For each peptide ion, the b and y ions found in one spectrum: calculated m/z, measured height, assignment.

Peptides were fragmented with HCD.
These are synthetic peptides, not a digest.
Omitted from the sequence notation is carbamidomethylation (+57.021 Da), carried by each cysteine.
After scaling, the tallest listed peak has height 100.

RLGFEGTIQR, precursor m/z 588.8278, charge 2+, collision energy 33
-----
{175.119, 100} [y1]
{270.192, 6} [b2]
{302.166, 3} [b5++]
{303.178, 7} [y2]
{327.214, 3} [b3]
{381.201, 3} [b7++]
{416.262, 7} [y3]
{474.282, 8} [b4]
{574.331, 56} [y5]
{603.325, 43} [b5]
{660.346, 16} [b6]
{703.373, 13} [y6]
{761.394, 60} [b7]
{850.442, 7} [y7]
{874.478, 62} [b8]
{907.463, 59} [y8]
{1002.537, 55} [b9]
{1020.547, 74} [y9]
-----

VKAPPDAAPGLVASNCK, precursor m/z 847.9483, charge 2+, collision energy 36
-----
{147.113, 5} [y1]
{228.171, 14} [b2]
{299.208, 10} [b3]
{307.143, 27} [y2]
{421.186, 12} [y3]
{508.218, 26} [y4]
{579.255, 32} [y5]
{650.322, 8} [y13++]
{678.324, 19} [y6]
{698.848, 95} [y14++]
{791.408, 3} [y7]
{848.429, 38} [y8]
{945.482, 100} [y9]
{1016.519, 15} [y10]
{1087.556, 12} [y11]
{1202.583, 4} [y12]
{1299.636, 27} [y13]
{1396.689, 13} [y14]
-----

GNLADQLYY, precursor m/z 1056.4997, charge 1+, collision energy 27
-----
{172.072, 20} [b2]
{182.081, 3} [y1]
{285.156, 65} [b3]
{345.145, 21} [y2]
{356.193, 36} [b4]
{458.229, 5} [y3]
{471.220, 33} [b5]
{586.287, 10} [y4]
{599.278, 57} [b6]
{701.314, 1} [y5]
{712.362, 100} [b7]
{772.351, 1} [y6]
{875.426, 31} [b8]
{885.435, 1} [y7]
-----

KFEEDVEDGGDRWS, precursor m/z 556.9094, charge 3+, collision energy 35
-----
{106.050, 31} [y1]
{276.171, 8} [b2]
{292.129, 6} [y2]
{310.643, 5} [y5++]
{325.145, 2} [b5++]
{339.154, 4} [y6++]
{396.667, 2} [y7++]
{405.213, 13} [b3]
{448.230, 25} [y3]
{534.256, 13} [b4]
{563.257, 22} [y4]
{620.279, 42} [y5]
{649.283, 100} [b5]
{677.300, 88} [y6]
{689.299, 4} [b12++]
{748.351, 52} [b6]
{792.327, 76} [y7]
{877.394, 8} [b7]
{921.370, 14} [y8]
{992.421, 2} [b8]
-----

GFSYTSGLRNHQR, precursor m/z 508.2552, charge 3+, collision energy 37
-----
{175.119, 18} [y1]
{205.097, 16} [b2]
{292.129, 3} [b3]
{303.178, 4} [y2]
{355.694, 1} [y5++]
{412.236, 2} [y6++]
{440.236, 4} [y3]
{440.747, 5} [y7++]
{484.263, 14} [y8++]
{534.786, 36} [y9++]
{554.279, 6} [y4]
{616.318, 28} [y10++]
{659.834, 100} [y11++]
{710.380, 1} [y5]
{967.518, 1} [y8]
-----

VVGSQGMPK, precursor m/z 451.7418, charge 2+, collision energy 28
-----
{147.113, 23} [y1]
{199.144, 21} [b2]
{244.166, 21} [y2]
{256.166, 1} [b3]
{280.647, 1} [y5++]
{324.163, 1} [y6++]
{375.206, 1} [y3]
{402.208, 5} [y8++]
{432.228, 4} [y4]
{647.318, 5} [y6]
{704.340, 100} [y7]
{803.408, 17} [y8]
-----

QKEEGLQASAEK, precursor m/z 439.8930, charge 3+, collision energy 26
-----
{147.113, 40} [y1]
{276.155, 7} [y2]
{343.179, 4} [b6++]
{347.193, 13} [y3]
{402.217, 16} [y8++]
{407.209, 6} [b7++]
{434.225, 78} [y4]
{505.262, 100} [y5]
{572.267, 6} [b5]
{633.320, 56} [y6]
{685.352, 10} [b6]
{803.426, 4} [y8]
-----

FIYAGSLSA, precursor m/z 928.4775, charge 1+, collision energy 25
-----
{177.087, 6} [y2]
{261.160, 38} [b2]
{290.171, 6} [y3]
{377.203, 4} [y4]
{424.223, 75} [b3]
{434.225, 18} [y5]
{495.260, 47} [b4]
{505.262, 57} [y6]
{552.282, 38} [b5]
{639.314, 100} [b6]
{668.325, 84} [y7]
{752.398, 63} [b7]
{781.409, 2} [y8]
{839.430, 45} [b8]
-----